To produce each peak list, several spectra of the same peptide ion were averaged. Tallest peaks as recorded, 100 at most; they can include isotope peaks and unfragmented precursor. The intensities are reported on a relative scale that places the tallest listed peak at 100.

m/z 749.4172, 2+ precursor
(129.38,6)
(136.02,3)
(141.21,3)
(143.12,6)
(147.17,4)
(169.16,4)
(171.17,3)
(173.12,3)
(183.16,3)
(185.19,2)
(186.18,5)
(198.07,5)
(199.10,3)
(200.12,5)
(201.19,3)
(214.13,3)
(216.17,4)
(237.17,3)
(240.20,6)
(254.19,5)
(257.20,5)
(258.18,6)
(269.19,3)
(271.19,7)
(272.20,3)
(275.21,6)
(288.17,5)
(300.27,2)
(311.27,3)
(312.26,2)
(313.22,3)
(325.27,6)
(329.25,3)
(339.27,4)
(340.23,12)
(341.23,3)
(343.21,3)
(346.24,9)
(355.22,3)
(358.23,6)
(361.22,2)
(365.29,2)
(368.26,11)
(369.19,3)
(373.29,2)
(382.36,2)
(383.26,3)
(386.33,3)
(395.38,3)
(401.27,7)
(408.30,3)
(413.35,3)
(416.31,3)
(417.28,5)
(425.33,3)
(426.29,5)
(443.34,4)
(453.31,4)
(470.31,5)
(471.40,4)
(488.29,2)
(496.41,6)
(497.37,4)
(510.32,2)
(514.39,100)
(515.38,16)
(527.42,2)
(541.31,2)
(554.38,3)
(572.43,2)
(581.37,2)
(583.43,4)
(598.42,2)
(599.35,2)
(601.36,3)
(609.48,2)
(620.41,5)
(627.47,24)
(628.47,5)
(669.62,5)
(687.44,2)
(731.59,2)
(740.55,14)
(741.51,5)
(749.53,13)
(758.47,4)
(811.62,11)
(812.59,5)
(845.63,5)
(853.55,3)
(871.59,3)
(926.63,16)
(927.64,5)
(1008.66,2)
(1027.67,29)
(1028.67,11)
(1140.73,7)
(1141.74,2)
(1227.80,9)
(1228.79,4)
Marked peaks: b2 at 143.12, y1 at 147.17, b3-NH3 at 254.19, y2-H2O at 257.20, y2-NH3 at 258.18, b3 at 271.19, y2 at 275.21, y3-NH3 at 329.25, b4-H2O at 340.23, y3 at 346.24, b4 at 358.23, y4 at 417.28, a5 at 443.34, b5-H2O at 453.31, y5-H2O at 496.41, y5 at 514.39, y5 iso1 at 515.38, b6-H2O at 554.38, b6 at 572.43, y6-H2O at 609.48, y6 at 627.47, y6 iso1 at 628.47, b7 at 687.44, y7 at 740.55, b8 at 758.47, y8 at 811.62, y8 iso1 at 812.59, b9-H2O at 853.55, b9 at 871.59, y9 at 926.63, y9 iso1 at 927.64, y10 at 1027.67, y10 iso1 at 1028.67, y11 at 1140.73, y11 iso1 at 1141.74, y12 at 1227.80, y12 iso1 at 1228.79
Proposed sequence: AAQSLTDAIIPAAQK - confident, 99%
Formula: C65H112N18O22; Calculated mass: 1496.8199 Da; Intensity explained: 61%; Residues the ladder does not order: none

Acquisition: Sample species: Zea mays. Fragmented using HCD. MS2 resolution: low (0.5 m/z tolerance).